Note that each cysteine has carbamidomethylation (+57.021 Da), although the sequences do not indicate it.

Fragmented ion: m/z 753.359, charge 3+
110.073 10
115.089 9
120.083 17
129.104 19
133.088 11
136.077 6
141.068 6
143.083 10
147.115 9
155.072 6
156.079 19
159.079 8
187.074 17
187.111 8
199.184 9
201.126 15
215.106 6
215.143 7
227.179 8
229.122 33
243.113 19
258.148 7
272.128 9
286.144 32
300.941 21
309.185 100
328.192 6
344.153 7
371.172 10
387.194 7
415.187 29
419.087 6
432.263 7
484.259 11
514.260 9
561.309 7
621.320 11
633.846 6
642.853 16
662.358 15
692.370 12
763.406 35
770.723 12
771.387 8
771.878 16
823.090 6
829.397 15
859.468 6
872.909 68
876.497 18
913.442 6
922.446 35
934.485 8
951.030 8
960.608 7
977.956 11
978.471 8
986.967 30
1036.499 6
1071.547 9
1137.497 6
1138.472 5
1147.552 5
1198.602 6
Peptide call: ADVEVSDEDVQHELAHLQSH
Reliability: 0.99
Cleavages seen: 13 of 19 | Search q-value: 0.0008 | Source protein: Trigger factor (tig, A0A1D2L5E3) | Residues: 129-148 | Observed mass: 2257.055 Da
Interpreted peaks: {"imm. H": 110.073, "y1": 156.079, "a2": 159.079, "b2": 187.074, "VS internal": 187.111, "VE-CO internal": 201.126, "DV internal": 215.106, "VE internal": 229.122, "y2": 243.113, "a3": 258.148, "b3": 286.144, "VEV internal": 328.192, "DVE internal": 344.153, "y3": 371.172, "a4": 387.194, "b4": 415.187, "y4": 484.259, "b5": 514.260, "y5": 621.320, "y13++": 771.878, "y14++": 829.397, "y15++": 872.909, "y16-H2O++": 913.442, "y16++": 922.446, "y8": 934.485, "y17-H2O++": 977.956, "y17++": 986.967, "y18++": 1036.499, "y9": 1071.547}

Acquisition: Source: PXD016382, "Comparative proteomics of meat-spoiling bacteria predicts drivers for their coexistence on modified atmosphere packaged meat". Conditions of this sample: material: bacterial cells; medium: meat simulation medium; time: exponential growth phase. The peptides result from digestion with trypsin. Recorded with HCD fragmentation (instrument: Q Exactive HF-X).